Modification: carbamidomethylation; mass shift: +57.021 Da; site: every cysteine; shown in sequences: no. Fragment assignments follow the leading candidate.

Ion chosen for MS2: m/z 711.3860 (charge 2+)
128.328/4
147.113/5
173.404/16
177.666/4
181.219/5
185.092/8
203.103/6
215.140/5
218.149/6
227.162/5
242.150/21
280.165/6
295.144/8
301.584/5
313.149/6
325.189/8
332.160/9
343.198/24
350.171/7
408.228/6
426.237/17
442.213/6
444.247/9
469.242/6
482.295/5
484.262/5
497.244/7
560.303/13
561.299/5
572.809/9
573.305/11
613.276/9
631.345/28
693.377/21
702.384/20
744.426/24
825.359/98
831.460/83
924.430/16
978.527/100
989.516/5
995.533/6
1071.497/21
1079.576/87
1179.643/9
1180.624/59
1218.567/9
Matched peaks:
147.11: y1+ +K
218.15: y2+ +A
560.30: y5+ +NDL
631.35: y6+ +A
744.43: y7+ +I
831.46: y8+ +S
978.53: y9+ +F
1079.58: y10+ +T
1180.62: y11+ +T
242.15: b3+ +GAL
343.20: b4+ +T
444.25: b5+ +T
325.19: b4-H2O+
426.24: b5-H2O+
573.31: b6-H2O+
702.38: precursor-H2O++
185.09: int. TT-H2O
203.10: int. TT
215.14: int. LT
332.16: int. TTF-H2O
350.17: int. TTF
Likeliest peptide: GALTTFSIANDLAK
ID confidence: 99%
PTMs: none
Chemical formula: C63H104N16O21
Precursor mass error: +0.9 ppm
Share of listed intensity explained: 65%
Source protein: Potassium-transporting ATPase ATP-binding subunit (kdpB2, A0A0D8FT20)
Location: 570-583
Protein's organism: Ferrimicrobium acidiphilum
Neutral mass: 1420.757 Da
Stretches of unproven order: G1-L3, N10-L12

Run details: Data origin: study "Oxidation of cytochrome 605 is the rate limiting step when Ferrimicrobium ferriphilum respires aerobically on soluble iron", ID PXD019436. Derived from Ferrimicrobium acidiphilum DSM 19497. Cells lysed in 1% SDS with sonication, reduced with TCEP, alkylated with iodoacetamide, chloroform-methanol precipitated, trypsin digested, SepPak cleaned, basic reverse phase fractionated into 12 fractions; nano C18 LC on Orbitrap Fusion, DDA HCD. Digestion was done with trypsin. The instrument was Orbitrap Fusion, and the fragmentation method was HCD.